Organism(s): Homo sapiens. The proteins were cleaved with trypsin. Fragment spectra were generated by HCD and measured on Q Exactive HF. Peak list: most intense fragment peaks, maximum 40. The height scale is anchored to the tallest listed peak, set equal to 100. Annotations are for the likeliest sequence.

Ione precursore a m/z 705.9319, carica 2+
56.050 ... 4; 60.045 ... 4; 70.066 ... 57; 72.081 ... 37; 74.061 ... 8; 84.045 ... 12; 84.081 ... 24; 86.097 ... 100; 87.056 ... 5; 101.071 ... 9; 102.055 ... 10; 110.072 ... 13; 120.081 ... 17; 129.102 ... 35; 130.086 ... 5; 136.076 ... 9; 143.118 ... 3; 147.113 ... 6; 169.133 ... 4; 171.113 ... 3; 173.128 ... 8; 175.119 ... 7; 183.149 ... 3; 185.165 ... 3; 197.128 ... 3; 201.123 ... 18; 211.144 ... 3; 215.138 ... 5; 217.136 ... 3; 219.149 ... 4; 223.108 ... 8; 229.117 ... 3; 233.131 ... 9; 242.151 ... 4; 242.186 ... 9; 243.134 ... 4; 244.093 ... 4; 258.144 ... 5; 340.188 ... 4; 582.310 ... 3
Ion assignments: 60.045 a1, 70.066 Imm-P, 84.045 Imm-E-H2O, 84.081 Imm-K-NH3, 86.097 Imm-L/I, 101.071 Imm-Q, 102.055 Imm-E, 129.102 y1-H2O, 130.086 y1-NH3, 147.113 y1, 173.128 a2, 183.149 internal PL-CO, 201.123 b2, 211.144 internal PL, 215.138 internal LE-CO, 242.151 internal LQ, 242.186 internal LK, 243.134 internal LE, 258.144 y2-NH3, 340.188 internal PLE, 582.310 internal PLELE
Peptide: SLLKPLELELQK 60%
Neutral mass: 1409.849 Da